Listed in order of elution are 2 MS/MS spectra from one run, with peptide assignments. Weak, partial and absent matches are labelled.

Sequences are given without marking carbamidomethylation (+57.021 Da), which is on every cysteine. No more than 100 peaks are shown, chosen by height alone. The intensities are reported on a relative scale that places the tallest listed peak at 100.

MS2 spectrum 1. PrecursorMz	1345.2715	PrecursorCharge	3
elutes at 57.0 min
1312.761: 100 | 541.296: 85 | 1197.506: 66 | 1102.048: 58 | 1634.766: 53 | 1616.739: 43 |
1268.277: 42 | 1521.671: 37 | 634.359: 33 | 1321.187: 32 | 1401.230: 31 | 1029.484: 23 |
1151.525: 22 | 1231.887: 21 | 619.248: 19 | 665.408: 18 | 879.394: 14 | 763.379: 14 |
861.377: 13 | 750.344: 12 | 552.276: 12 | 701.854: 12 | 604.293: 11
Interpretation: EGPTDHLESACPLNLPLQNNHTAADMYLS[+79.9663]PVRS[+79.9663]PK selected as M+1 [low, 40%] / EGPTDHLESACPLNLPLQNNHTAADMY[+79.9663]LSPVRS[+79.9663]PK selected as M+1 [very low, 10%] / EGPTDHLESACPLNLPLQNNHT[+79.9663]AADMYLSPVRS[+79.9663]PK selected as M+1 [very low, 5%]
The peaks do not settle the modification site.
Labelled peaks under the best match: y6 (763.379), y19++ (1151.525), b7 (750.344), b8 (879.394), b11 (1197.506), b14 (1521.671), b15 (1634.766), y6-H3PO4 (665.408), y23-H3PO4++ (1321.187), b6-H2O (619.248), b8-H2O (861.377), b15-H2O (1616.739)

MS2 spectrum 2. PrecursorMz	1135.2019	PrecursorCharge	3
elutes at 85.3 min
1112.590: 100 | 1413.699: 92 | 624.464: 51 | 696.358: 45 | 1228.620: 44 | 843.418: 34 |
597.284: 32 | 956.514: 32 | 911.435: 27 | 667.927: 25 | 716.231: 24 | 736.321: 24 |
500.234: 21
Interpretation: NTPVS[+79.9663]PGSTFPDVKPDLEDVDGVLFVSFESK selected as M+1 [very low, 25%] / NT[+79.9663]PVSPGSTFPDVKPDLEDVDGVLFVSFESK selected as M+1 [very low, 15%] / N[+0.9840]T[+79.9663]PVSPGSTFPDVKPDLEDVDGVLFVSFESK [very low, 5%] / NTPVSPGS[+79.9663]TFPDVKPDLEDVDGVLFVSFESK selected as M+1 [very low, 5%]
Labelled peaks under the best match: y5 (597.284), y6 (696.358), y7 (843.418), y8 (956.514), y10 (1112.590)

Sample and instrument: The sample under study is from Homo sapiens. Sample details: strain: MV4-11; material: acute myeloid leukaemia cell line cells; health: acute myeloid leukaemia; treatment: cytarabine; dose: 2 µM; time: 24 h; extract: phosphopeptide enrichment (TiO2). The proteins were cleaved with trypsin. Measurements were performed with Q Exactive as the instrument.